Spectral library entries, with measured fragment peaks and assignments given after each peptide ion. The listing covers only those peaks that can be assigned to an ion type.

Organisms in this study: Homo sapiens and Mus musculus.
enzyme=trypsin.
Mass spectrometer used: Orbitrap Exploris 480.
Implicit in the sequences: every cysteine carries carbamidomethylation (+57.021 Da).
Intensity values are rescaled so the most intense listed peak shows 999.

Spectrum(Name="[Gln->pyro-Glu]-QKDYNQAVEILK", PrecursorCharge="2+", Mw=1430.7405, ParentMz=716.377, msms=[(1192.617,98,"y10"),(1077.585,108,"y9"),(1059.475,192,"b9"),(1042.443,107,"b9-NH3"),(930.427,110,"b8"),(914.529,311,"y8"),(831.357,118,"b7"),(814.329,136,"b7-NH3"),(800.484,196,"y7"),(783.457,156,"y7-NH3"),(760.320,107,"b6"),(743.300,122,"b6-NH3"),(707.866,89,"parent-NH3++"),(672.428,402,"y6"),(632.265,148,"b5"),(615.238,105,"b5-NH3"),(601.392,176,"y5"),(518.224,254,"b4"),(502.322,290,"y4"),(490.229,266,"a4"),(373.280,249,"y3"),(355.160,536,"b3"),(337.150,230,"b3-H2O"),(314.146,91,"internal-NQA"),(300.154,116,"internal-AVE"),(260.196,572,"y2"),(240.134,409,"b2"),(229.117,136,"internal-VE"),(222.123,171,"b2-H2O"),(147.112,805,"y1"),(136.075,528,"Y immonium"),(130.086,451,"y1-NH3"),(129.102,999,"y1-H2O")])
Chance of being right: 99%